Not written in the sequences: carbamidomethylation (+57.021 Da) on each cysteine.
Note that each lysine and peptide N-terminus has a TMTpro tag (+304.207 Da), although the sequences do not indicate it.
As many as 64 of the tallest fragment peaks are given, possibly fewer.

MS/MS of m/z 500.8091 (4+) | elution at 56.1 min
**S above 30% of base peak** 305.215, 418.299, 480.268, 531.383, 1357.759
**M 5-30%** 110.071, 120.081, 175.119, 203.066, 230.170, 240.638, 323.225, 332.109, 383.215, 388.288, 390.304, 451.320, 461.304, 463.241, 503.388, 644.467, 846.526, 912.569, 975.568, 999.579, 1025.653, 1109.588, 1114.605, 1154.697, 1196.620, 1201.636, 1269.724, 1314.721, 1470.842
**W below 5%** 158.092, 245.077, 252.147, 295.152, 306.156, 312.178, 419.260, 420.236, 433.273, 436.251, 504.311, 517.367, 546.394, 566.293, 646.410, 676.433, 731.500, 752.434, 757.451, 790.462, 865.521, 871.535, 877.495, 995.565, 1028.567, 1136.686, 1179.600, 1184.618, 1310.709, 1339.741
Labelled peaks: 110.071 (imm(H)); 158.092 (y(1)-NH3); 175.119 (y(1)); 203.066 (internal SD); 240.638 (y(4)²⁺); 245.077 (internal DE); 295.152 (y(2)-NH3); 305.215 (tag ion); 306.156 (internal PAH); 312.178 (y(2)); 332.109 (internal SDE); 383.215 (y(3)); 390.304 (a(1)); 418.299 (b(1)); 463.241 (y(4)-NH3); 480.268 (y(4)); 503.388 (a(2)); 531.383 (b(2)); 546.394 (internal LK); 644.467 (b(3)); 731.500 (b(4)); 790.462 (internal DELK); 846.526 (b(5)); 912.569 (y(5)); 975.568 (b(6)); 1025.653 (y(6)); 1136.686 (y(7)-H2O); 1154.697 (y(7)); 1269.724 (y(8)); 1339.741 (y(9)-NH3)
Best hit: LILSDELKPAHR (prob. 99%)
Precursor error: -0.1 ppm
Share of listed intensity explained: 68%
Cleavages seen: 11 of 11
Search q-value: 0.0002
Stretches of unproven order: none

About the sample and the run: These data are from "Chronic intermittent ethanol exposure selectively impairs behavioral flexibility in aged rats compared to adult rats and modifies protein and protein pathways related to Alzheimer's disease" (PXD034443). The sample derives from Rattus norvegicus. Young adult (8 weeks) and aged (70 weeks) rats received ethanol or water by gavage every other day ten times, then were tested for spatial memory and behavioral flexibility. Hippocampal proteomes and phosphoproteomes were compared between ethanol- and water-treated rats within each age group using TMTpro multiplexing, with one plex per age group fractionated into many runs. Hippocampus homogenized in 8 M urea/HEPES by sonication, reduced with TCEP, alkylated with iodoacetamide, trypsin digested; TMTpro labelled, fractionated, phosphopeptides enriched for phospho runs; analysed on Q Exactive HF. Conditions of this sample: material: hippocampus; time: young adult (8 weeks old at start); tmt mix: ethanol gavage and water gavage rats; fraction: 13. The protein sample was treated with trypsin for digestion. MS/MS acquired on Q Exactive HF.